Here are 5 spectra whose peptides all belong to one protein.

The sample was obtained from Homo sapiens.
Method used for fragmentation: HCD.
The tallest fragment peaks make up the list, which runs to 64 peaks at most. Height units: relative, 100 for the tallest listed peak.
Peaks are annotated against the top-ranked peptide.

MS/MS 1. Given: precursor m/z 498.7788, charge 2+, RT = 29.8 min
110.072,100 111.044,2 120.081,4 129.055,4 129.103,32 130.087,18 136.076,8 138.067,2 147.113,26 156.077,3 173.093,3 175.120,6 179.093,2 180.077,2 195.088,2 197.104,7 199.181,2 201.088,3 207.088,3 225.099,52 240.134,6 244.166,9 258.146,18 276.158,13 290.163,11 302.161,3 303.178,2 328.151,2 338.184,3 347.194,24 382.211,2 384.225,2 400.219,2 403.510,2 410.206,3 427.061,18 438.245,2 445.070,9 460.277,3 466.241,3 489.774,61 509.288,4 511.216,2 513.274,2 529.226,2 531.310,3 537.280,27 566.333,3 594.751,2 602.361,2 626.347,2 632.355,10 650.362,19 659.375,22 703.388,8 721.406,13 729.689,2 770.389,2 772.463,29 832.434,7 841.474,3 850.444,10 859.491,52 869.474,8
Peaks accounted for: Imm-H = 110.072 | y1-H2O = 129.103 | y1-NH3 = 130.087 | y1 = 147.113 | int AE-CO = 173.093 | a2 = 197.104 | int AE = 201.088 | b2-H2O = 207.088 | b2 = 225.099 | y2-H2O = 258.146 | y2 = 276.158 | b3 = 338.184 | y3 = 347.194 | a5 = 438.245 | y4 = 460.277 | b5 = 466.241 | precursor-H2O²⁺ = 489.774 | a6 = 509.288 | y5 = 531.310 | b6 = 537.280 | b7-H2O = 632.355 | b7 = 650.362 | y7 = 659.375 | b8-H2O = 703.388 | b8 = 721.406 | y8 = 772.463 | b9-H2O = 832.434 | y9-H2O = 841.474 | b9 = 850.444 | y9 = 859.491
Shortlist:
1. HSLGAALAEK: 99%

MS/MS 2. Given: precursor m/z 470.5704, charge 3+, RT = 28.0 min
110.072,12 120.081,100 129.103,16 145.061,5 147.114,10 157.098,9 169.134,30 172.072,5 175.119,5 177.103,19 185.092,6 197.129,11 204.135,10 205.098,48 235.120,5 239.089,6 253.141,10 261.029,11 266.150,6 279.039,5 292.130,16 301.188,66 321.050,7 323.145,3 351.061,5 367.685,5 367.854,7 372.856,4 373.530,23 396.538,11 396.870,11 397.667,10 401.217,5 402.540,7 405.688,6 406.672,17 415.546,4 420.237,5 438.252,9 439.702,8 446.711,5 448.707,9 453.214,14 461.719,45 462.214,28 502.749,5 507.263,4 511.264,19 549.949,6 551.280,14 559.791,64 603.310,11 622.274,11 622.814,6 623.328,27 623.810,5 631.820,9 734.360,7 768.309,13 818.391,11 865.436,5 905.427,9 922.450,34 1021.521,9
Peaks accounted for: Imm-H = 110.072 | Imm-F = 120.081 | y1-H2O = 129.103 | int GS = 145.061 | y1 = 147.114 | int VG = 157.098 | int PV-CO = 169.134 | int GN = 172.072 | a2 = 177.103 | int SP = 185.092 | int PV = 197.129 | y2 = 204.135 | b2 = 205.098 | int HP = 235.120 | b3 = 292.130 | y3 = 301.188 | int GQH = 323.145 | y7-NH3²⁺ = 367.685 | y11³⁺ = 373.530 | y12³⁺ = 402.540 | y4-H2O = 420.237 | y4 = 438.252 | y9-NH3²⁺ = 453.214 | y10-NH3²⁺ = 502.749 | y10²⁺ = 511.264 | y11-NH3²⁺ = 551.280 | y11²⁺ = 559.791 | y12²⁺ = 603.310 | y13-H2O²⁺ = 622.814 | y6 = 623.328 | y13²⁺ = 631.820 | y7-NH3 = 734.360 | y8 = 865.436 | y9-NH3 = 905.427 | y9 = 922.450 | y10 = 1021.521
Shortlist:
1. FGSPVGNQGQHPGK: 99%

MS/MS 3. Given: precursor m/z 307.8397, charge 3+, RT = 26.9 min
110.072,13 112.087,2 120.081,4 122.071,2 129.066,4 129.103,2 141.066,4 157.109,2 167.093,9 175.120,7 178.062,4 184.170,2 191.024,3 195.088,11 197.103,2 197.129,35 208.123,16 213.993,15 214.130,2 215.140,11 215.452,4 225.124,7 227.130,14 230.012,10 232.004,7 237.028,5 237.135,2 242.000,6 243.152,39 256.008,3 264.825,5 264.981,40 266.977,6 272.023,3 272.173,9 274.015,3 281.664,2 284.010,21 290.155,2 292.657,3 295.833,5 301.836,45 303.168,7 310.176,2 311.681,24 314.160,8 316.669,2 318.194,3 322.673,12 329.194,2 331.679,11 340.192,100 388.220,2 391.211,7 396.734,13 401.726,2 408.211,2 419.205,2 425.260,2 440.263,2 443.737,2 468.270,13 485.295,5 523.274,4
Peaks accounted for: Imm-H = 110.072 | Imm-R-NH3 = 112.087 | y1-H2O = 157.109 | int GH-CO = 167.093 | y1 = 175.120 | int GH = 195.088 | y5³⁺ = 208.123 | int GR = 214.130 | a2 = 215.140 | b2-H2O = 225.124 | y6³⁺ = 227.130 | y4²⁺ = 243.152 | y7³⁺ = 264.825 | y2 = 272.173 | precursor-H2O³⁺ = 301.836 | y5-NH3²⁺ = 303.168 | y5²⁺ = 311.681 | b6-H2O²⁺ = 316.669 | y6-NH3²⁺ = 331.679 | y6²⁺ = 340.192 | y7-NH3²⁺ = 388.220 | y7²⁺ = 396.734 | int GHGR = 408.211 | b4-H2O = 419.205 | y4-NH3 = 468.270 | y4 = 485.295
Shortlist:
1. ELGHGRPR: 99%

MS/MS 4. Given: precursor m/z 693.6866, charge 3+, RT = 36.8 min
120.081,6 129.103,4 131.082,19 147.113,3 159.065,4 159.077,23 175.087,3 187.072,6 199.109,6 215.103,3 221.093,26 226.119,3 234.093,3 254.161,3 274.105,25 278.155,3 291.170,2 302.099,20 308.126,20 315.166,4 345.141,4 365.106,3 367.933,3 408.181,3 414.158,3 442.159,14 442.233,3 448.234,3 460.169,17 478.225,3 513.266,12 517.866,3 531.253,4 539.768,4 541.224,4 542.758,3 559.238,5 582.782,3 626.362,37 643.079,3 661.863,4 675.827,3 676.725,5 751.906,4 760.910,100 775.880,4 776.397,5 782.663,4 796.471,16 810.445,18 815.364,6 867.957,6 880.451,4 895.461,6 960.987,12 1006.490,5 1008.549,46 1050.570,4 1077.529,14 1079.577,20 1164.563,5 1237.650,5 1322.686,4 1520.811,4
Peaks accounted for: y1-H2O = 129.103 | a2 = 131.082 | y1 = 147.113 | b2 = 159.077 | int AD = 187.072 | int PT = 199.109 | int DV = 215.103 | int RP = 254.161 | b3 = 274.105 | int DAD = 302.099 | int SGVA = 315.166 | b4 = 345.141 | b5-H2O = 442.159 | int PTSGV = 442.233 | b5 = 460.169 | int PTSGVA = 513.266 | b6-H2O = 541.224 | b6 = 559.238 | y5 = 626.362 | y13²⁺ = 661.863 | y15-H2O²⁺ = 751.906 | y15²⁺ = 760.910 | y7 = 796.471 | y16²⁺ = 810.445 | y17²⁺ = 867.957 | y19²⁺ = 960.987 | y9 = 1008.549 | y15 = 1520.811
Shortlist:
1. SADADVPTSGVAPDGIPERPK: 99%

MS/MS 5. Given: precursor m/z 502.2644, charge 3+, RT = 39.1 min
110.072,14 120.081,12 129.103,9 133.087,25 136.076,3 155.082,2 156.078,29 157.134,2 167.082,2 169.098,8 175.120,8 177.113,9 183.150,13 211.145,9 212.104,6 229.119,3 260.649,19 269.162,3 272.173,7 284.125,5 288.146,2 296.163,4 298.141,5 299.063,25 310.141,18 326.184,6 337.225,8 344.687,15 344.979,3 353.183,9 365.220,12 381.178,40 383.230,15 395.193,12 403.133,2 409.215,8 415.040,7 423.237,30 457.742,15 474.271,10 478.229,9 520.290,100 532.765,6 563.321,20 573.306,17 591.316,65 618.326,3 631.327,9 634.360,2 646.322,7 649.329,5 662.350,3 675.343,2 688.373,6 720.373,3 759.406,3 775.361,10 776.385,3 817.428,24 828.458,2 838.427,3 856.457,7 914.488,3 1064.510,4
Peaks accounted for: Imm-H = 110.072 | int PG = 155.082 | y1 = 156.078 | int AP = 169.098 | a2 = 183.150 | b2 = 211.145 | y5²⁺ = 260.649 | y2 = 269.162 | int PDA = 284.125 | int PAE = 298.141 | int PPD = 310.141 | y3 = 326.184 | int PPGL = 365.220 | int PPDA = 381.178 | int PPAE = 395.193 | y8²⁺ = 409.215 | y4 = 423.237 | y9²⁺ = 457.742 | int PPDAP = 478.229 | y5 = 520.290 | a6 = 563.321 | b6-H2O = 573.306 | b6 = 591.316 | y6-H2O = 631.327 | y6 = 649.329 | b7 = 688.373 | y7 = 720.373 | y8 = 817.428 | b9 = 856.457
Shortlist:
1. PLPPDAPPAEPPGLH: 99%

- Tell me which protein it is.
  Protein KRBA1 (KRBA1, A5PL33).

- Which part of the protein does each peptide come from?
  FGSPVGNQGQHPGK (478-491), ELGHGRPR (741-748), HSLGAALAEK (804-813), PLPPDAPPAEPPGLH (913-927), SADADVPTSGVAPDGIPERPK (980-1000).

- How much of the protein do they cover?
  7% (68 of 1030 residues).